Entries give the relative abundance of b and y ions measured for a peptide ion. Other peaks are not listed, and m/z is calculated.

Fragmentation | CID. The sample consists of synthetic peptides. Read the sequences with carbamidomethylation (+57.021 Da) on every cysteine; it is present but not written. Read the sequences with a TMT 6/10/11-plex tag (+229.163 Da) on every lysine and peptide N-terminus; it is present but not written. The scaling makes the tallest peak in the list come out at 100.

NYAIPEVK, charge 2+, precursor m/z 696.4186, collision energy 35
344.213|10 [b1], 376.276|13 [y1], 475.344|23 [y2], 507.276|19 [b2], 578.314|100 [b3]
604.387|3 [y3], 701.440|70 [y4], 814.524|15 [y5], 885.561|12 [y6], 917.493|9 [b6]
1016.561|4 [b7], 1048.624|7 [y7]

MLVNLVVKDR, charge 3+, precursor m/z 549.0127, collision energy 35
175.119|15 [y1], 361.211|5 [b1], 373.740|2 [y4^2+], 423.274|3 [y5^2+], 474.295|9 [b2]
479.816|3 [y6^2+], 536.837|4 [y7^2+], 573.363|6 [b3], 586.372|6 [y8^2+], 642.914|8 [y9^2+]
647.404|3 [y3], 678.446|8 [b8^2+], 687.406|16 [b4], 735.960|100 [b9^2+], 746.472|22 [y4]
800.490|8 [b5], 845.541|3 [y5], 899.559|4 [b6], 998.627|2 [b7]

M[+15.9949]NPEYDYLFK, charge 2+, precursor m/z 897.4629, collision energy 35
376.276|18 [y1], 377.206|8 [b1], 491.249|10 [b2], 523.344|20 [y2], 636.428|10 [y3]
652.342|1 [y8^2+], 709.364|1 [y9^2+], 717.344|9 [b4], 799.492|100 [y4], 880.407|6 [b5]
914.518|12 [y5], 995.434|51 [b6], 1077.582|20 [y6], 1158.497|7 [b7], 1206.624|3 [y7]
1271.582|13 [b8], 1303.677|48 [y8], 1417.720|21 [y9], 1418.650|18 [b9]

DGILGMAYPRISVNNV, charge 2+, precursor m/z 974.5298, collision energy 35
345.197|39 [b1], 346.172|3 [y3], 402.219|36 [b2], 515.303|70 [b3], 628.387|52 [b4]
652.355|12 [b10^2+], 685.408|42 [b5], 708.897|9 [b11^2+], 752.413|12 [b12^2+], 801.458|18 [y7]
802.435|9 [y15^2+], 816.449|52 [b6], 858.969|52 [b14^2+], 887.486|79 [b7], 898.510|85 [y8]
915.990|70 [b15^2+], 1050.549|85 [b8], 1061.574|39 [y9], 1132.611|58 [y10], 1147.602|3 [b9]
1263.651|18 [y11], 1303.703|9 [b10], 1320.673|100 [y12], 1416.787|9 [b11], 1433.757|73 [y13]
1546.841|6 [y14], 1602.888|3 [b13], 1603.862|61 [y15]

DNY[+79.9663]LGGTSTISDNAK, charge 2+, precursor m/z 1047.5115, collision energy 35
345.197|16 [b1], 376.276|25 [y1], 447.313|14 [y2], 459.240|10 [b2], 561.356|100 [y3]
640.338|2 [y11^2+], 676.383|15 [y4], 702.270|21 [b3], 763.415|57 [y5], 815.354|29 [b4]
818.395|3 [y13^2+], 872.375|20 [b5], 875.417|7 [y14^2+], 876.499|20 [y6], 929.397|17 [b6]
977.547|22 [y7], 1030.444|36 [b7], 1064.578|23 [y8], 1117.476|3 [b8], 1165.626|10 [y9]
1218.524|2 [b9], 1222.648|17 [y10], 1279.669|33 [y11], 1331.608|6 [b10], 1392.753|14 [y12]
1418.640|5 [b11], 1533.667|55 [b12], 1635.783|3 [y13], 1647.710|5 [b13], 1718.747|12 [b14]
1749.826|16 [y14]

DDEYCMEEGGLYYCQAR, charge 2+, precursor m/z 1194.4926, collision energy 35
345.197|7 [b1], 460.224|50 [b2], 534.245|8 [y4], 589.267|32 [b3], 673.296|3 [y11^2+]
697.309|16 [y5], 752.330|25 [b4], 860.372|28 [y6], 912.361|34 [b5], 964.884|1 [y15^2+]
973.456|10 [y7], 1022.398|2 [y16^2+], 1030.477|20 [y8], 1043.401|27 [b6], 1087.499|100 [y9]
1172.444|43 [b7], 1216.542|48 [y10], 1301.486|57 [b8], 1345.584|32 [y11], 1358.508|14 [b9]
1415.529|22 [b10], 1476.625|29 [y12], 1528.613|24 [b11], 1636.655|30 [y13], 1691.677|20 [b12]
1799.719|25 [y14], 1854.740|8 [b13], 1928.761|32 [y15]

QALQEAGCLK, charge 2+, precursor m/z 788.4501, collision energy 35
358.229|71 [b1], 376.276|57 [y1], 429.266|80 [b2], 489.360|29 [y2], 542.350|80 [b3]
649.390|25 [y3], 670.409|83 [b4], 706.412|96 [y4], 777.449|92 [y5], 799.451|79 [b5]
870.488|64 [b6], 906.492|74 [y6], 927.510|22 [b7], 1034.550|75 [y7], 1087.540|34 [b8]
1147.634|64 [y8], 1200.624|36 [b9], 1218.671|100 [y9]

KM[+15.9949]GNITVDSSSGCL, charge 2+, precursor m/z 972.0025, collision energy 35
587.428|10 [b1], 610.250|16 [y6], 667.381|100 [b8^2+], 710.897|10 [b9^2+], 725.277|6 [y7]
754.413|13 [b10^2+], 797.929|13 [b11^2+], 824.345|3 [y8], 826.440|13 [b12^2+], 905.528|6 [b4]
906.455|45 [b13^2+], 925.393|3 [y9], 1018.612|13 [b5], 1119.660|10 [b6], 1218.728|16 [b7]
1333.755|16 [b8]

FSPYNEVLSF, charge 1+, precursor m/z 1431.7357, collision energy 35
464.271|11 [b2], 465.271|6 [y4], 561.323|1 [b3], 724.387|8 [b4], 838.430|14 [b5]
871.420|2 [y7], 967.472|55 [b6], 968.472|100 [y8], 1055.504|3 [y9], 1066.541|56 [b7]
1179.625|38 [b8], 1266.657|19 [b9]

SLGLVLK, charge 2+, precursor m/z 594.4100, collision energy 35
317.202|42 [b1], 376.276|64 [y1], 430.286|38 [b2], 487.308|63 [b3], 489.360|100 [y2]
588.428|47 [y3], 600.392|50 [b4], 699.460|82 [b5], 701.512|29 [y4], 758.534|86 [y5]
812.544|45 [b6], 871.618|53 [y6]

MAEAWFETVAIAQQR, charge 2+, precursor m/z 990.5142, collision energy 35
303.178|2 [y2], 361.211|28 [b1], 431.236|7 [y3], 432.248|29 [b2], 502.273|27 [y4]
561.290|96 [b3], 615.357|18 [y5], 632.328|86 [b4], 674.854|1 [y11^2+], 686.394|41 [y6]
774.894|5 [y13^2+], 785.463|21 [y7], 818.407|79 [b5], 886.510|67 [y8], 965.475|35 [b6]
1015.553|49 [y9], 1094.518|52 [b7], 1162.621|100 [y10], 1195.566|26 [b8], 1294.634|19 [b9]
1348.701|81 [y11], 1365.671|44 [b10], 1419.738|73 [y12], 1478.755|22 [b11], 1548.781|25 [y13]
1549.792|28 [b12], 1619.818|38 [y14], 1677.851|3 [b13], 1805.909|7 [b14]

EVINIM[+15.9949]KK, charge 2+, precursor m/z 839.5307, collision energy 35
359.213|18 [b1], 376.276|10 [y1], 458.281|49 [b2], 497.330|10 [y4^2+], 554.352|18 [y5^2+]
571.365|56 [b3], 610.894|12 [y6^2+], 651.896|28 [b7^2+], 660.428|47 [y7^2+], 685.408|49 [b4]
733.534|20 [y2], 798.492|100 [b5], 880.569|15 [y3], 945.528|10 [b6], 993.653|14 [y4]
1107.696|43 [y5], 1220.780|27 [y6], 1302.786|5 [b7], 1319.849|12 [y7]

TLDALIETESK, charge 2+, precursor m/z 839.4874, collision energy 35
331.218|6 [b1], 376.276|5 [y1], 444.302|10 [b2], 463.308|24 [y2], 559.329|100 [b3]
560.327|21 [y8^2+], 592.350|10 [y3], 630.366|19 [b4], 674.382|2 [y10^2+], 693.398|31 [y4]
743.450|39 [b5], 822.441|30 [y5], 856.534|22 [b6], 935.525|29 [y6], 985.577|21 [b7]
1048.609|19 [y7], 1086.624|7 [b8], 1119.646|88 [y8], 1215.667|15 [b9], 1234.673|15 [y9]
1302.699|5 [b10], 1347.757|12 [y10]

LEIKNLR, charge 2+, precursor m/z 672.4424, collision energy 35
288.203|6 [y2], 343.254|33 [b1], 380.256|4 [y4^2+], 402.246|13 [y3], 436.798|42 [y5^2+]
472.297|80 [b2], 501.319|14 [y6^2+], 528.845|58 [b5^2+], 585.381|100 [b3], 759.504|28 [y4]
872.588|79 [y5], 942.639|17 [b4], 1001.630|67 [y6], 1056.682|33 [b5], 1169.766|63 [b6]